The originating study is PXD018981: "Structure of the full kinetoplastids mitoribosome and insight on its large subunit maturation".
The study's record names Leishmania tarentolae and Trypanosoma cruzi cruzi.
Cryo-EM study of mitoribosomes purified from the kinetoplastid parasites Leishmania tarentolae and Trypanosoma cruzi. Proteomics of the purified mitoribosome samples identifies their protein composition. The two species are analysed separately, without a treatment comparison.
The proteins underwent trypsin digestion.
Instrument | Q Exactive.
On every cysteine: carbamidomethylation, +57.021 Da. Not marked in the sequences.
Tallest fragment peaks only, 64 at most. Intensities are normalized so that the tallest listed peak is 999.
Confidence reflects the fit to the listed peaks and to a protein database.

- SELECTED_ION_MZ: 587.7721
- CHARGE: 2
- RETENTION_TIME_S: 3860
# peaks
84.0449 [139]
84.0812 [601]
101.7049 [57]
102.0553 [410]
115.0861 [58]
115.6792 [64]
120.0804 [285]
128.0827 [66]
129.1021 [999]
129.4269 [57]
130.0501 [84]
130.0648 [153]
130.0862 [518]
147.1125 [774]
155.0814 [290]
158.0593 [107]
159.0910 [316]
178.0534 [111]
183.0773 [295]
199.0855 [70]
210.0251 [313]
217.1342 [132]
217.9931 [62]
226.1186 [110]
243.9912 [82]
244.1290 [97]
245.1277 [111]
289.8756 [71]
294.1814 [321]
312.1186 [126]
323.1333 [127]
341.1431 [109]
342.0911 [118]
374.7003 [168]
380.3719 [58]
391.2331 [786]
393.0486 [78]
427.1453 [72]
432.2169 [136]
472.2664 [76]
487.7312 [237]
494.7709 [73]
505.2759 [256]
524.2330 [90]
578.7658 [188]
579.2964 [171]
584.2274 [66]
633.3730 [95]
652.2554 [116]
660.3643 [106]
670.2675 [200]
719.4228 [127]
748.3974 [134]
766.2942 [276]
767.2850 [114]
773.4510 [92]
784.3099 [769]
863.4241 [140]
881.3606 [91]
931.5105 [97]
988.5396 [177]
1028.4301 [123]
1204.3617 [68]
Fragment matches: a1 (84.0449), imm K-NH3 (84.0812), imm E (102.0553), imm F (120.0804), y1-H2O (129.1021), y1-NH3 (130.0862), y1 (147.1125), a2 (155.0814), b2 (183.0773), int(PF-CO) (217.1342), int(DK) (244.1290), int(PF) (245.1277), y2 (294.1814), b3 (312.1186), y6++ (374.7003), y3 (391.2331), b4 (427.1453), y7++ (432.2169), y8-H2O++ (487.7312), y4 (505.2759), p-H2O++ (578.7658), y5 (633.3730), b6-H2O (652.2554), b6 (670.2675), y6 (748.3974), b7-H2O (766.2942), b7-NH3 (767.2850), b7 (784.3099), y7 (863.4241), b8 (881.3606), b9 (1028.4301)
Putative peptide: (pyro)-QAEDDKNPFK, firm, 99%
Elemental formula: C51H75N13O19
Theoretical neutral mass: 1173.5302 Da
Precursor error: -0.5 ppm
Bond coverage: 8 of 9
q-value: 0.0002
Source protein: Uncharacterized protein (C3747_187g137c, A0A2V2V354)
Stretches of unproven order: Q1-A2